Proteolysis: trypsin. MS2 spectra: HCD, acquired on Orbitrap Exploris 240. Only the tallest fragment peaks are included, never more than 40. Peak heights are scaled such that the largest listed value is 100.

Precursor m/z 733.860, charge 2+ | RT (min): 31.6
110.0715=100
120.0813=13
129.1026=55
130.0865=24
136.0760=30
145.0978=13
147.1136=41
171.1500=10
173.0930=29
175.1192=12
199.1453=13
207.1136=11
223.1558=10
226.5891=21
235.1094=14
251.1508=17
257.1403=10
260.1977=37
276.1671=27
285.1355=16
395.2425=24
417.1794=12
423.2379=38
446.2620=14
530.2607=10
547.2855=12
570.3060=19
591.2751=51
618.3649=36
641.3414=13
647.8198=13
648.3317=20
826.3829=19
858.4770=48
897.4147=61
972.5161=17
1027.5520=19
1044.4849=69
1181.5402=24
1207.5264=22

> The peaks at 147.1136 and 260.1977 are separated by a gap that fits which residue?
The residue matching the gap of 113.0841 is leucine or isoleucine (L/I), residue mass 113.0841.

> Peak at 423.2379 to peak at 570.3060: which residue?
The distance between the peaks is 147.0681, which fits the residue mass of phenylalanine (F), 147.0684.

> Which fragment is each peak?
110.0715 (immonium H) | 120.0813 (immonium F) | 129.1026 (y1-H2O) | 130.0865 (y1-NH3) | 136.0760 (immonium Y) | 145.0978 (a2) | 147.1136 (y1) | 173.0930 (b2) | 223.1558 (int LH-CO) | 251.1508 (int LH) | 257.1403 (int HF-CO) | 260.1977 (y2) | 285.1355 (int HF) | 395.2425 (a4) | 423.2379 (b4) | 446.2620 (y4) | 570.3060 (b5) | 591.2751 (y10(2+)) | 641.3414 (b6) | 647.8198 (y11(2+)) | 648.3317 (y6-H2O) | 826.3829 (y7) | 897.4147 (y8) | 1044.4849 (y9) | 1181.5402 (y10) | 1207.5264 (b11)

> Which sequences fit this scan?
TALHFAC[Carbamidomethyl]GYGELK
How sure: confident